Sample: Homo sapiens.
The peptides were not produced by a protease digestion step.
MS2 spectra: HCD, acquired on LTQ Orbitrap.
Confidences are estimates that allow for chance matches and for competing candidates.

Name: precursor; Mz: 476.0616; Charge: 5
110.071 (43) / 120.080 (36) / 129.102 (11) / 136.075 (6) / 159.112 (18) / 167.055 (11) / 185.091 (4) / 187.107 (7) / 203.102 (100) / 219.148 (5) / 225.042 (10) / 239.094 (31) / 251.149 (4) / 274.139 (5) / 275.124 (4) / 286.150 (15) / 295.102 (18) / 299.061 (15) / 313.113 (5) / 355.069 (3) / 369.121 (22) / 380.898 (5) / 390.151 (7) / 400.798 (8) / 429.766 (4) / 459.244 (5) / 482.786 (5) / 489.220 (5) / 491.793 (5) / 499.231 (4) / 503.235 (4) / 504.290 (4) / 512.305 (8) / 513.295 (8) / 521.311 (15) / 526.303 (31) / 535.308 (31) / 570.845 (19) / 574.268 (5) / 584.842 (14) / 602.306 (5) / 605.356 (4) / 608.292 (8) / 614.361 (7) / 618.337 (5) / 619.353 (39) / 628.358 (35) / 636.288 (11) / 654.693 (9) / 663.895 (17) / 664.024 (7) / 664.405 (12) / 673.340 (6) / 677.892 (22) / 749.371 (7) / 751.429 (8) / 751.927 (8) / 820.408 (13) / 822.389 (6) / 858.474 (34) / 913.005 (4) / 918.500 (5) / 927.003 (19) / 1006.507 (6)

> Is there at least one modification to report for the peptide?
No, none to report.

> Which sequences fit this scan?
REPKRTLTSVSVFVDHHLAPS
Confidence: very strong, 99%

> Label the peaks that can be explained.
- H immonium, 110.07
- F immonium, 120.08
- int(SV-CO), 159.11
- y2-H2O, 185.09
- int(SV), 187.11
- y2, 203.10
- int(HL), 251.15
- y3, 274.14
- int(HH), 275.12
- b2, 286.15
- int(DHH), 390.15
- int(HHLA), 459.24
- b8-H2O++, 482.79
- int(VDHH), 489.22
- b8++, 491.79
- int(FVDH), 499.23
- int(DHHL), 503.24
- b9-H2O++, 526.30
- b9++, 535.31
- b10++, 584.84
- b16+++, 618.34
- b11-H2O++, 619.35
- b11++, 628.36
- b17+++, 664.02
- b12++, 677.89
- b13++, 751.43
- b13++ 13C, 751.93
- b15++, 858.47
- b16++, 927.00

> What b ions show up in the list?
b2, b8, b9, b10, b11, b12, b13, b15, b16 and b17.

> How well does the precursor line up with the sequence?
By calculation the m/z is 476.0615, which means an error of +0.3 ppm.

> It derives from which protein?
Complement C4-A (C4A, P0C0L4), residues 520 to 540; number of other genes with the same peptide: 1.

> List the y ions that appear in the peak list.
y2 and y3.